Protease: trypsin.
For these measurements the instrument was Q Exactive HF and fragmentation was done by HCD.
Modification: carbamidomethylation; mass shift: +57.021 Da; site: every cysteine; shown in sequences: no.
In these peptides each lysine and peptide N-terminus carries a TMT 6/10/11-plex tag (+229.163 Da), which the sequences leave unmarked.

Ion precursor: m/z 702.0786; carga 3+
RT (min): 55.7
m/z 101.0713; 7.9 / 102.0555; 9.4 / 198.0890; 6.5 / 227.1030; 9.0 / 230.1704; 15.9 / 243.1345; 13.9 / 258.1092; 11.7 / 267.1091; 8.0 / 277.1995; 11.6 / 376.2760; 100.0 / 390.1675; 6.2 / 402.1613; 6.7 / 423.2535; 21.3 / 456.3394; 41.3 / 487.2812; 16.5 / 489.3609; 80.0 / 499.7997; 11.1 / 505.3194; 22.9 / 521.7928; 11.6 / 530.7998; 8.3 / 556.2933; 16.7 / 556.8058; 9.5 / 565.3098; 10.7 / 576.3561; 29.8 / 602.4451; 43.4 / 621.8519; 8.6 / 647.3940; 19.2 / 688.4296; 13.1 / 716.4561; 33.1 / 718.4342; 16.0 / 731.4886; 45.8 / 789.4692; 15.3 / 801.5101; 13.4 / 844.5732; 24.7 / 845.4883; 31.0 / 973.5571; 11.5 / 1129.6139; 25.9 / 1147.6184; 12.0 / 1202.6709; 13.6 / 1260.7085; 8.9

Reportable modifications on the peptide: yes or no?
No reportable modification.

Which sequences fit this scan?
1) MLTLLGSAADIAAAAEK: confident, 99%

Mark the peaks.
y1 376.28; y2 505.32; y3 576.36; y4 647.39; y5 718.43; y6 789.47; b4 688.43; b5 801.51; b10 1202.67; int. AAD 258.11; imm. E 102.06; whole tag 230.17

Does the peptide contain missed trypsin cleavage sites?
None.

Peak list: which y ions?
y1, y2, y3, y4, y5 and y6.

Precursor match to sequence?
We calculate m/z 702.0745, so the error is +5.9 ppm.